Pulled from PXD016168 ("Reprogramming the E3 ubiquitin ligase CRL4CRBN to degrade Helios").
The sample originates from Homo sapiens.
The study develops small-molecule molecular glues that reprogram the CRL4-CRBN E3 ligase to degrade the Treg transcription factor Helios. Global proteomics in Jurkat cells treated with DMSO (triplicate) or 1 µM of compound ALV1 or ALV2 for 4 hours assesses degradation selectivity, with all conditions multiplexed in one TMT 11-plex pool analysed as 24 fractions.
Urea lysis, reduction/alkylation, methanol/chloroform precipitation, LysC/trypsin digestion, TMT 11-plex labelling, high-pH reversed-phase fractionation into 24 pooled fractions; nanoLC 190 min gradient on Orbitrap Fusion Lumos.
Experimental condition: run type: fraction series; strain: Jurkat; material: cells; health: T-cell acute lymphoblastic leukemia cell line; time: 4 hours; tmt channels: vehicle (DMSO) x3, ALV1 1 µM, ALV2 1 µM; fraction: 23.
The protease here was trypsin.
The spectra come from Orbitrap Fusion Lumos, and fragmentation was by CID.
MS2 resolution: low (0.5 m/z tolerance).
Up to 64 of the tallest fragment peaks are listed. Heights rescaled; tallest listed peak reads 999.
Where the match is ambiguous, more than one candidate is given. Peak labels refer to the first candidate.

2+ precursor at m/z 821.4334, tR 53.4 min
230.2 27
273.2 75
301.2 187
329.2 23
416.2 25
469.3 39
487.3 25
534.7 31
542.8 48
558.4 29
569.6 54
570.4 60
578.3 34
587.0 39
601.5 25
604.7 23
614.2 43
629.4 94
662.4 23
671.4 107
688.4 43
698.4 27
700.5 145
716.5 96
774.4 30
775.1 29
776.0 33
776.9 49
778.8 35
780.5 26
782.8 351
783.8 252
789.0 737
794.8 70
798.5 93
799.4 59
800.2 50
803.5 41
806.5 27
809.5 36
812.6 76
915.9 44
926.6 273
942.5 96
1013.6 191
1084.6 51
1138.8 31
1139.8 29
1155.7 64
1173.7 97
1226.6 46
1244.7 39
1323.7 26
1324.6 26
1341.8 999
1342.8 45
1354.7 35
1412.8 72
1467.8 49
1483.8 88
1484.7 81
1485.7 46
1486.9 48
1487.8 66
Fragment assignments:
* 416.2 = y3 +QLR
* 487.3 = y4 +A
* 558.4 = y5 +A
* 700.5 = y7 +AA
* 926.6 = y9 +PE
* 1173.7 = y11 +C(cam)S
* 1244.7 = y12 +A
* 1341.8 = y13 +P
* 671.4 = y13^2+
* 301.2 = b1 +(tmt)-A
* 716.5 = b5
* 942.5 = b7 +PE
* 1084.6 = b9 +AA
* 1354.7 = b12 +AAQ
* 1467.8 = b13 +L
* 1323.7 = y13-H2O
* 698.4 = b5-H2O
* 273.2 = a1
* 601.5 = a4
* 688.4 = a5
* 629.4 = b4 or y6
* 1013.6 = y10 or b8
* 1342.8 = y13 isotope
Likeliest peptide: (tmt)-APAC(cam)SPEAAAAQLR, probability 0.99
Modifications: a TMT 6/10/11-plex tag on the N-terminus and carbamidomethylation on C4
Molecular formula: C66[13C]4H117N20[15N]O22S
Calculated monoisotopic mass: 1640.8507 Da
Error: +0.9 ppm
Matched intensity: 47%
Cleavages seen: 10 of 13
Precursor neutral mass: 1640.852 Da
Stretches of unproven order: C4-S5, P6-E7